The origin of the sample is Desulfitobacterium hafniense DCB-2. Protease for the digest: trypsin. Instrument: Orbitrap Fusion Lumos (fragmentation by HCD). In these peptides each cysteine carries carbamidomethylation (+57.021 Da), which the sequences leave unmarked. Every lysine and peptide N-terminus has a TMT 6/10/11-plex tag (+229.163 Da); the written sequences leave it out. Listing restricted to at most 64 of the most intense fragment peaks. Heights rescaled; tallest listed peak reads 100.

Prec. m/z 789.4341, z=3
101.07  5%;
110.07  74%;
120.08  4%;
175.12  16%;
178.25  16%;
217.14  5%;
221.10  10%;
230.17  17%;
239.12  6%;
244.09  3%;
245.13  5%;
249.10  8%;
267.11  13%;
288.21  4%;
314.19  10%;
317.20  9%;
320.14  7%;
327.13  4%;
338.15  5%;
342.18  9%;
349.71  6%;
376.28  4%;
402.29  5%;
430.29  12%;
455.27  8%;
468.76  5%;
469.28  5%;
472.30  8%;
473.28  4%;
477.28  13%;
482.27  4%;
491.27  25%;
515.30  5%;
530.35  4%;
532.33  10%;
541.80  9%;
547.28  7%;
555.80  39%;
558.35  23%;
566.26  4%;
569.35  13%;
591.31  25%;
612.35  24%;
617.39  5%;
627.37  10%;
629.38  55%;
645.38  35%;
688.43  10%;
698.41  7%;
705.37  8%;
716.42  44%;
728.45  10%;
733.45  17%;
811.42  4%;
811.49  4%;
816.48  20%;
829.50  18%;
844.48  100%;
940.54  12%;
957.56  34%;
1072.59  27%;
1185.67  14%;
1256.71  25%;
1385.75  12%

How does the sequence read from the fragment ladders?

The precursor's neutral mass is 2365.280 Da, given m/z 789.4341 and charge 3+.

The y-ion series, read from the C-terminus, with a start of 19.018 (water plus a proton):
y1 175.12: +156.10 = R
y2 288.21: +113.09 = L/I
y4 532.33: +244.12 = a gap that fits F + P, or L/I + M (order open)
y5 629.38: +97.05 = P
y6 728.45: +99.07 = V
y7 829.50: +101.05 = T
y8 957.56: +128.06 = Q
y9 1072.59: +115.03 = D
y10 1185.67: +113.08 = L/I
y11 1256.71: +71.04 = A
y12 1385.75: +129.04 = E
Between the last y ion and the whole peptide (MH+): 980.54 = an unread stretch

Reading the b ions from the N-terminus, with a proton (1.007) as the start:
b1 317.20: +316.19 = S with the terminal +229.16
b2 430.29: +113.09 = L/I
b3 558.35: +128.06 = Q
b4 645.38: +87.03 = S
b5 716.42: +71.04 = A
b6 844.48: +128.06 = Q

The complement of y 1385.75 lies 137.07 from b 844.48: H

Putting the steps together: SLQSAQHEALDQTVP<244.12>LR. This is not a full sequence. Read L as L or I.

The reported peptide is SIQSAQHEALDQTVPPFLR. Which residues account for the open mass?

The gap of 244.12 is PF, calculated 244.121.
The whole peptide comes to 2365.259 Da, against 2365.280 measured.

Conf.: high, 99%
Interpreted peaks:
ion	m/z
y1+	175.12
y2+	288.21
y4+	532.33
y5+	629.38
y6+	728.45
y7+	829.50
y8+	957.56
y9+	1072.59
y10+	1185.67
y11+	1256.71
y12+	1385.75
b1+	317.20
b2+	430.29
b3+	558.35
b4+	645.38
b5+	716.42
b6+	844.48
b7++	491.27
b8++	555.80
b9++	591.31
b11++	705.37
y4-NH3+	515.30
y5-NH3+	612.35
y7-H2O+	811.49
y8-NH3+	940.54
b4-H2O+	627.37
b5-H2O+	698.41
b7-H2O++	482.27
b8-NH3++	547.28
a2+	402.29
a3+	530.35
a4+	617.39
a5+	688.43
a6+	816.48
internal PF-CO	217.14
internal HE-CO	239.12
internal DQ	244.09
internal PF	245.13
internal HE-H2O	249.10
internal HE	267.11
internal HEA-H2O	320.14
internal HEA	338.15
internal PPF	342.18
internal PPFL	455.27
immonium Q	101.07
immonium H	110.07
immonium F	120.08
whole tag	230.17